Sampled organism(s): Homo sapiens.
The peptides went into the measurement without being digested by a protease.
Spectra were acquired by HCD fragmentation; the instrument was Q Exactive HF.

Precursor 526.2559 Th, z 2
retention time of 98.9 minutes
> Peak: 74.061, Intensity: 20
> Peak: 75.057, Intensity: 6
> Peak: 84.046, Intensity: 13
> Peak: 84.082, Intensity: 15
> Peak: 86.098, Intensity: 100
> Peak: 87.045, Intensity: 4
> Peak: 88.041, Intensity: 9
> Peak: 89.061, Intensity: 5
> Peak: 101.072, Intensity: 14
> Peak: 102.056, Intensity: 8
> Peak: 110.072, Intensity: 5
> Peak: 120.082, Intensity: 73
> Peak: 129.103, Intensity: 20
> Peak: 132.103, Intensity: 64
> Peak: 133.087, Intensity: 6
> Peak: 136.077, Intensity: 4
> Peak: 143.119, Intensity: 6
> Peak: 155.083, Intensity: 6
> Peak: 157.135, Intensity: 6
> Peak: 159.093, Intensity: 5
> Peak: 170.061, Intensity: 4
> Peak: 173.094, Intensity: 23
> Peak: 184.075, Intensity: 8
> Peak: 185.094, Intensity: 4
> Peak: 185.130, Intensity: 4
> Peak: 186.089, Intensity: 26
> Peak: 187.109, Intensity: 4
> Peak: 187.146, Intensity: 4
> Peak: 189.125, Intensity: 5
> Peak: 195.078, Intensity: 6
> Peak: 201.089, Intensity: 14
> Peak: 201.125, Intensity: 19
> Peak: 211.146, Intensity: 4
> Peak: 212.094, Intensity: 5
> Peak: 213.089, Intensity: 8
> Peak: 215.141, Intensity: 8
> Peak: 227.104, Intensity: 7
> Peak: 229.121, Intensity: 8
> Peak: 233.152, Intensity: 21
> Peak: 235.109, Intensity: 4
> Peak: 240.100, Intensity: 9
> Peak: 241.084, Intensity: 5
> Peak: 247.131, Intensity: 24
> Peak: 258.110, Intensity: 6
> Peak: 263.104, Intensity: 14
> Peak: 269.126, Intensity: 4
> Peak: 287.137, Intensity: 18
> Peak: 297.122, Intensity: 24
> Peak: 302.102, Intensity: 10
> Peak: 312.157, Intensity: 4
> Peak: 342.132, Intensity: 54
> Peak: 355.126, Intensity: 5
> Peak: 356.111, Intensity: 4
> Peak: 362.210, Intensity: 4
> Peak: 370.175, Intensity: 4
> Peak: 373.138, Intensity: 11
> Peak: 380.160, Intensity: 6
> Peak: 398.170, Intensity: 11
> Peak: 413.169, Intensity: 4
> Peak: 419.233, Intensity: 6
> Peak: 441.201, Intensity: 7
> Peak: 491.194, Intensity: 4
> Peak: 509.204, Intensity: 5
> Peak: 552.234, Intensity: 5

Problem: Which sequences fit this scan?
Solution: QEDITAFDL (99%)

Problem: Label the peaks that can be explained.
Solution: y1 132.103; y2 247.131; b2 258.110; b3 373.138; y2-H2O 229.121; b2-H2O 240.100; b2-NH3 241.084; b3-H2O 355.126; b3-NH3 356.111; a1 101.072; immonium T 74.061; immonium E-H2O 84.046; immonium L/I 86.098; immonium D 88.041; immonium E 102.056; immonium F 120.082

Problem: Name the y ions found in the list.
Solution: y1 and y2.

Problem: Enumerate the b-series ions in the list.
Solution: b2 and b3.